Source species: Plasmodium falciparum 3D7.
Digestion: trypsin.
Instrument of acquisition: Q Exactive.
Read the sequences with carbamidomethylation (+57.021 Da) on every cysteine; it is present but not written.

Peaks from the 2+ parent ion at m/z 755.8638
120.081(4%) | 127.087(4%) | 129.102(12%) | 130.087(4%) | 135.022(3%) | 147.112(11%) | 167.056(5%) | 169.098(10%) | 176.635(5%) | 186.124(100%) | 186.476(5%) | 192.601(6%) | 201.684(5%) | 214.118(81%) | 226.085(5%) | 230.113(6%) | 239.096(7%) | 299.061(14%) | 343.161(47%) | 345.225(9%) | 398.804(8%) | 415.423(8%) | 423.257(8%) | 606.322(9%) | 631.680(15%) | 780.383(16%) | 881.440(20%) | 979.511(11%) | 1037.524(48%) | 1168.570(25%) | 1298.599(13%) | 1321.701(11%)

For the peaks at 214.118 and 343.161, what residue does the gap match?
A difference of 129.043 is observed; it matches glutamate (E), residue mass 129.043.

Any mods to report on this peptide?
No, nothing to report.

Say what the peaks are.
147.112 y1, 423.257 y3, 780.383 y6, 881.440 y7, 1037.524 y9, 1168.570 y10, 214.118 b2, 343.161 b3, 129.102 y1-H2O, 130.087 y1-NH3, 186.124 a2

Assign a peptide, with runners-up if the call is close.
NVEMGVTENNYIK
Estimated probability: 99%

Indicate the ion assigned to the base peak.
m/z 186.124, ion a2, the first 2 residues (NV), charge 1+, minus CO.

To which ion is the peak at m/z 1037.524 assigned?
The peak at m/z 1037.524 belongs to y9, i.e. the last 9 residues (GVTENNYIK), charge 1+.

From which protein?
Glideosome associated protein with multiple membrane spans 2 (PF3D7_0423500, Q8IFN1), residues 356 to 368.

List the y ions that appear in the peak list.
y1, y3, y6, y7, y9 and y10.